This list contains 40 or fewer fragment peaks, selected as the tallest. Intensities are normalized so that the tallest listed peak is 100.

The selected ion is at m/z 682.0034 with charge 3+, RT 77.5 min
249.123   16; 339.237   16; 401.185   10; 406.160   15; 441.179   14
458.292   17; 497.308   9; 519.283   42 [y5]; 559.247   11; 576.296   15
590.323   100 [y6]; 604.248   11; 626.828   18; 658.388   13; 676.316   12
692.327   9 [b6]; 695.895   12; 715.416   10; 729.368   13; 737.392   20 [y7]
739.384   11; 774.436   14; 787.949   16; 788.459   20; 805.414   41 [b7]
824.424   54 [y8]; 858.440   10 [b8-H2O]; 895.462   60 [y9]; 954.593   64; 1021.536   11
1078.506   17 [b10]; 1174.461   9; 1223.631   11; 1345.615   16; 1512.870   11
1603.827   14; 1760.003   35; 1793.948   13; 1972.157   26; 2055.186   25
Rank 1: DKLTSM[Oxidation]IADSAASFAGSLSR 0.90
PTMs: oxidation on M6
Chemical formula: C85H142N24O32S
Calculated monoisotopic mass: 2042.9943 Da
Bonds covered: 8 of 19
Residues whose order the peaks leave open: D1-M6, A8-S10, G16-R20

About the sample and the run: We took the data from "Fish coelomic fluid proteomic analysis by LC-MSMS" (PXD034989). Proteins were cut into peptides with trypsin. Note that the instrument was timsTOF Pro.